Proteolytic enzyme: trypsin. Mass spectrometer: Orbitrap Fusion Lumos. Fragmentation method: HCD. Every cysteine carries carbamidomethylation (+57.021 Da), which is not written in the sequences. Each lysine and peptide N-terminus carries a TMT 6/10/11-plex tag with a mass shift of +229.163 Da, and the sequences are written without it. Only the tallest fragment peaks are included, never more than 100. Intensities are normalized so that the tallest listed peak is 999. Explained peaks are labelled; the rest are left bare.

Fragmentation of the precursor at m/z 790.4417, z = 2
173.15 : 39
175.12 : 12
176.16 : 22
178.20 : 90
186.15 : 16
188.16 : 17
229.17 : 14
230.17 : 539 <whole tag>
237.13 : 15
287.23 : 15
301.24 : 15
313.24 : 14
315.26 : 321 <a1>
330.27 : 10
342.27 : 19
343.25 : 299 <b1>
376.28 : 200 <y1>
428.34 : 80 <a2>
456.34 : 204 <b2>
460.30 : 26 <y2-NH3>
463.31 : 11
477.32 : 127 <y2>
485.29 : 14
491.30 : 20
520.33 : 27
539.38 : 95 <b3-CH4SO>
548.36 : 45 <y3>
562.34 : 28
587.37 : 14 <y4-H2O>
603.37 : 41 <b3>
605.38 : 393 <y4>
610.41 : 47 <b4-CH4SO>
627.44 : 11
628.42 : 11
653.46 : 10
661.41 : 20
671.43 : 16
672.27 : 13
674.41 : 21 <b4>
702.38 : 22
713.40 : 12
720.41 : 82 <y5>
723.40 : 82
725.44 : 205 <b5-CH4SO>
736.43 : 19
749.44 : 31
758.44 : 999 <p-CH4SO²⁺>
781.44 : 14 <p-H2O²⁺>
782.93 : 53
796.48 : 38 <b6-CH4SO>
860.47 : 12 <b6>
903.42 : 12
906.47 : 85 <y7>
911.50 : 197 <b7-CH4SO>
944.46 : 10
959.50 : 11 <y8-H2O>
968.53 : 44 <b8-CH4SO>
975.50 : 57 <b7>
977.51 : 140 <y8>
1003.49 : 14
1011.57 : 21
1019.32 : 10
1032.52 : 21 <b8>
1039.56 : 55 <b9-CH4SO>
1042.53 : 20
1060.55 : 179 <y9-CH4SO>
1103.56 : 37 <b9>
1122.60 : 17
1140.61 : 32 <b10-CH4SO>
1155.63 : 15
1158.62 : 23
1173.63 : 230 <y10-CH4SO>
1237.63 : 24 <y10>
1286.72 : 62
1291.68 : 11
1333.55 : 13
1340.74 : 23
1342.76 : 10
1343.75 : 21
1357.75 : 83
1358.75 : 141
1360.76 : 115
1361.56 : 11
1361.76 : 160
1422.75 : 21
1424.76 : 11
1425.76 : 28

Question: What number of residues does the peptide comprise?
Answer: 11 amino acid residues.

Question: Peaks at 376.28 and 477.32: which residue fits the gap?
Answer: Delta = 101.04; match: threonine (T) (residue mass 101.05).

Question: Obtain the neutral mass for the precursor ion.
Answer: A neutral mass of 1578.869 Da follows from (m/z − 1.00728) × 2.

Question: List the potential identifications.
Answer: ILM[Oxidation]ADADGATK
Estimated probability: 99%

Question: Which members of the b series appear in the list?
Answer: b1, b2, b3, b4, b6, b7, b8 and b9.